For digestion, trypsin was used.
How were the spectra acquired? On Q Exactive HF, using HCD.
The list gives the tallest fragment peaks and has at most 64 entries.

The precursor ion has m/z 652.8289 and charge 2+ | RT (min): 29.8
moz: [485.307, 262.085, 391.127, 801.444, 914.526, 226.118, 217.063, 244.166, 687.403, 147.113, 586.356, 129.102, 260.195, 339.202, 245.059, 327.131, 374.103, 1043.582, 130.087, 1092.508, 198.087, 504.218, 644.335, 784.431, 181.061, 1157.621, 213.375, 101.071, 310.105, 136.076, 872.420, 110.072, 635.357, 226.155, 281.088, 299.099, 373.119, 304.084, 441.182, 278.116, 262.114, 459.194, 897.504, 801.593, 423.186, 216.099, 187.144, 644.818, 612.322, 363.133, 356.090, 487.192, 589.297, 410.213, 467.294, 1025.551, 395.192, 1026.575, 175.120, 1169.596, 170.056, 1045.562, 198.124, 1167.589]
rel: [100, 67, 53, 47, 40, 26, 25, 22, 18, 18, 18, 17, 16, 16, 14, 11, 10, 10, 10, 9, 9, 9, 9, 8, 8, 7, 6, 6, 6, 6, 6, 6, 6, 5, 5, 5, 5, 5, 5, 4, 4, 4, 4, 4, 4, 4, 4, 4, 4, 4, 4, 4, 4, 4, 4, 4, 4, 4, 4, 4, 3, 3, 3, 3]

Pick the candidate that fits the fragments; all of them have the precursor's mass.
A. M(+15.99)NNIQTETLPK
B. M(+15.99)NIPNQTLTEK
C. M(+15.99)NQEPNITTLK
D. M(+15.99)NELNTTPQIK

D, peptide M(+15.99)NELNTTPQIK.

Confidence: 0.99
Peak labels: 147.113 is y1, 260.195 is y2, 485.307 is y4, 586.356 is y5, 687.403 is y6, 801.444 is y7, 914.526 is y8, 1043.582 is y9, 1157.621 is y10, 262.085 is b2, 391.127 is b3, 504.218 is b4, 129.102 is y1-H2O, 130.087 is y1-NH3, 467.294 is y4-H2O, 897.504 is y8-NH3, 1025.551 is y9-H2O, 198.087 is b2-CH4SO, 245.059 is b2-NH3, 327.131 is b3-CH4SO, 373.119 is b3-H2O, 374.103 is b3-NH3, 487.192 is b4-NH3, 363.133 is a3, 198.124 is int PQ-CO, 216.099 is int NT, 226.118 is int PQ, 339.202 is int PQI, 101.071 is imm(Q)